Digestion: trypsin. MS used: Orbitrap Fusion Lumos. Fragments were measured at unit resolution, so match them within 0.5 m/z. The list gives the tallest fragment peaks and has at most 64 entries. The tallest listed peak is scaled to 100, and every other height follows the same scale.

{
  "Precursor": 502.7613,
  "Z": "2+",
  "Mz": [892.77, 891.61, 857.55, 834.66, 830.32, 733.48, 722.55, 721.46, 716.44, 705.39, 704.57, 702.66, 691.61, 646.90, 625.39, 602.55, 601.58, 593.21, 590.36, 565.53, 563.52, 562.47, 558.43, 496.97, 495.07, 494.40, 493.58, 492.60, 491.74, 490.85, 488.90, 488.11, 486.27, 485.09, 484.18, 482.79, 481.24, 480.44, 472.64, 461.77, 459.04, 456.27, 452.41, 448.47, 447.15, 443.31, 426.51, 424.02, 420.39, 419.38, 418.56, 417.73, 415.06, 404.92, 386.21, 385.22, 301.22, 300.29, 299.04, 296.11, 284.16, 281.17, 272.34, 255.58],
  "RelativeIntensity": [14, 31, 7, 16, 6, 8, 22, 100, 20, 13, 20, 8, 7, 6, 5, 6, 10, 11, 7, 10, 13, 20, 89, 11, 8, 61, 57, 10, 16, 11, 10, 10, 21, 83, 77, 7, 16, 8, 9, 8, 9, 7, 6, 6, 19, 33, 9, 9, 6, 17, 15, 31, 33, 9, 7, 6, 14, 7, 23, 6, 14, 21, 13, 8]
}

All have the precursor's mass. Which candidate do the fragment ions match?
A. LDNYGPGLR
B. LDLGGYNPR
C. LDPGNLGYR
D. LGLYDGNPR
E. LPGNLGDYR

Best fit: D
Matching the b and y ions to the spectrum gives 3 for A, 6 for B, 3 for C, 13 for D and 4 for E.

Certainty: 99%
Fragment annotation: 272.34: y2, 284.16: b3, 386.21: y3, 417.73: y7^2, 443.31: y4, 493.58: precursor-18^2, 558.43: y5, 562.47: b5, 601.58: b6-18, 716.44: b7-17, 721.46: y6, 722.55: y6 isotope, 733.48: b7, 834.66: y7, 891.61: y8, 892.77: y8 isotope